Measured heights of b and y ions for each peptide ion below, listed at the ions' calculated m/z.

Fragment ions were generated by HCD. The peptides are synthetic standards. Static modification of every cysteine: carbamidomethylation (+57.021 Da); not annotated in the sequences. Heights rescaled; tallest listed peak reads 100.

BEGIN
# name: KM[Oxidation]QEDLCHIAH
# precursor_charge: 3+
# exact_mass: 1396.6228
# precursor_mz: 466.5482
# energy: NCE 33
#mz	Relative intensity	label
156.077	100	y1
227.114	51	y2
239.132	22	y4 2+
267.123	1	b4 2+
276.138	5	b2
319.147	18	y5 2+
324.637	4	b5 2+
340.198	28	y3
375.689	19	y6 2+
404.196	3	b3
433.203	4	y7 2+
477.257	34	y4
497.724	9	y8 2+
529.723	10	b8 2+
533.239	4	b4
561.753	4	y9 2+
586.265	4	b9 2+
621.784	1	b10 2+
635.271	4	y10 2+
637.287	20	y5
648.266	22	b5
750.372	5	y6
761.350	7	b6
865.398	6	y7
921.380	5	b7
994.441	7	y8
END

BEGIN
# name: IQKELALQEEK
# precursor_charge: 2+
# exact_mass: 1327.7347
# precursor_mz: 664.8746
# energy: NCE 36
#mz	Relative intensity	label
147.113	28	y1
242.150	71	b2
276.155	29	y2
370.245	7	b3
405.198	28	y3
499.287	29	b4
533.257	42	y4
544.303	26	y9 2+
608.333	2	y10 2+
612.372	2	b5
646.341	59	y5
683.409	19	b6
717.378	81	y6
830.462	88	y7
959.504	100	y8
1087.599	95	y9
1215.658	3	y10
END

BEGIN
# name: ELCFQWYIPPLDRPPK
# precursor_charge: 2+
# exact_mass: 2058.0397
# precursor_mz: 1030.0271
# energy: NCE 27
#mz	Relative intensity	label
243.134	1	b2
341.218	3	y3
403.165	4	b3
497.319	7	y4
550.233	2	b4
612.346	2	y5
678.292	4	b5
822.483	4	y7
828.948	2	y13 2+
864.371	6	b6
908.964	2	y14 2+
919.536	100	y8
1027.434	12	b7
1032.620	12	y9
1140.518	12	b8
1195.683	14	y10
1237.571	1	b9
1381.763	10	y11
1509.821	2	y12
1656.890	1	y13
1718.836	2	b13
END

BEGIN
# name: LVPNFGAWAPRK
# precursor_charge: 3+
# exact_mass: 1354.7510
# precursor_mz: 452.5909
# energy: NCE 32
#mz	Relative intensity	label
147.113	5	y1
200.637	7	y3 2+
213.160	45	b2
236.156	8	y4 2+
303.214	2	y2
329.195	6	y5 2+
364.714	4	y6 2+
393.224	13	y7 2+
400.267	87	y3
466.759	18	y8 2+
471.304	72	y4
523.780	27	y9 2+
572.307	76	y10 2+
621.841	2	y11 2+
657.383	78	y5
728.420	33	y6
785.442	100	y7
932.510	89	y8
1046.553	49	y9
END

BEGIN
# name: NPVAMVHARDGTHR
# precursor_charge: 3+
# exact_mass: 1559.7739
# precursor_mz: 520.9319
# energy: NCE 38
#mz	Relative intensity	label
175.119	45	y1
207.116	4	y3 2+
212.103	6	b2
311.171	6	b3
312.178	2	y2
382.208	2	b4
406.710	5	y7 2+
470.247	15	y4
475.239	20	y8 2+
524.773	30	y9 2+
585.274	3	y5
590.294	33	y10 2+
625.812	100	y11 2+
675.346	35	y12 2+
723.873	6	y13 2+
END